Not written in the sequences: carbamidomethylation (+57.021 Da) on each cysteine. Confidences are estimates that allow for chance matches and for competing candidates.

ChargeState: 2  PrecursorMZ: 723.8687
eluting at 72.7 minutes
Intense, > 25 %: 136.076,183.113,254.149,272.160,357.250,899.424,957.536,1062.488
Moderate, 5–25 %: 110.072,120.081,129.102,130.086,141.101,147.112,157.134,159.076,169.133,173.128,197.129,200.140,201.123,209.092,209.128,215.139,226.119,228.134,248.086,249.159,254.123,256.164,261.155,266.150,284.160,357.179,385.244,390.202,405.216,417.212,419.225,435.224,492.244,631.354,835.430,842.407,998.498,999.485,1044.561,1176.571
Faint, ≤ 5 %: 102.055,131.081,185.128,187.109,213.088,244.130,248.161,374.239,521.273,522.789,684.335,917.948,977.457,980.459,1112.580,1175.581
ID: LSAIYGGTYM(ox)LNK
Est. probability: 99%
Elemental formula: C65H103N15O20S; Error: +0.3 ppm; Bonds covered: 10 of 12
Assignments:
y1-H2O	129.102
y1-NH3	130.086
internal SA-CO	131.081
immonium Y	136.076
y1	147.112
internal AI-CO	157.134
internal SA	159.076
a2	173.128
b2-H2O	183.113
internal AI	185.128
internal LN-CO	200.140
b2	201.123
internal LN	228.134
y2-NH3	244.130
b3-H2O	254.149
y2	261.155
b3	272.160
a4	357.250
y3	374.239
b4	385.244
internal AIYG	405.216
internal SAIY	435.224
y4	521.273
y5	684.335
y8-CH4SO	835.430
y7	842.407
y8	899.424
y9-CH4SO	998.498
y9	1062.488
y10	1175.581

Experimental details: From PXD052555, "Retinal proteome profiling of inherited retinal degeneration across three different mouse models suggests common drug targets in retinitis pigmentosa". Organism(s): Mus musculus. Sample details: material: retina; genotype: wild type; health: healthy; time: postnatal day 38; setting: dark rearing to postnatal day 28, then cyclic light rearing for 9 days; sex: female. Proteolytic enzyme: trypsin. Recorded with HCD fragmentation (instrument: Q Exactive).